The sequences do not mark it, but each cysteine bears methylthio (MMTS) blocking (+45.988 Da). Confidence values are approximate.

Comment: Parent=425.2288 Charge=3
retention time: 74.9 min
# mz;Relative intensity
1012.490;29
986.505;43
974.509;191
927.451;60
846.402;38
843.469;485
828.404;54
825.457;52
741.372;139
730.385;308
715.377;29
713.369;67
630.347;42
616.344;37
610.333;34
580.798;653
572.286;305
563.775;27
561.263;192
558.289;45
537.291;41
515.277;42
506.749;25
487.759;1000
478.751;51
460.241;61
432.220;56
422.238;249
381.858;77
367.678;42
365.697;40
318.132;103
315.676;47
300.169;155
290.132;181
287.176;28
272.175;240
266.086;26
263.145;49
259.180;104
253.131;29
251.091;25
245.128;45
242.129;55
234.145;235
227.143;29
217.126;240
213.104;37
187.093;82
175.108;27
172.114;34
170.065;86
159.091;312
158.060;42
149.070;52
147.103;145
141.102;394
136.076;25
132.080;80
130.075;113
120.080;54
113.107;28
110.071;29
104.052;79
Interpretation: IWMLNRPESK
How sure: 99%
Other contenders: none
Modified residues: none | Formula: C57H92N16O15S | Precursor mass error: -0.2 ppm | Explained intensity: 58% | Backbone bonds with an ion: 7 of 9 | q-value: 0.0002 | Stretches of unproven order: P7-E8, S9-K10
What each peak is:
487.759 → y8++
580.798 → y9++
843.469 → y7
159.091 → immonium W
730.385 → y6
572.286 → y9-NH3++
422.238 → y7++
272.175 → a2
234.145 → y2
974.509 → y8
300.169 → b2
104.052 → immonium M
460.241 → y4
825.457 → y7-H2O
478.751 → y8-H2O++
515.277 → int(MLNR)
365.697 → y6++
616.344 → y5

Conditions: This sample is of Heligmosomoides polygyrus bakeri origin. Sample details: material: excretory-secretory products; time: L4 stage (6 days post infection). The digestion used trypsin. Measurements were performed with LTQ Orbitrap Elite as the instrument.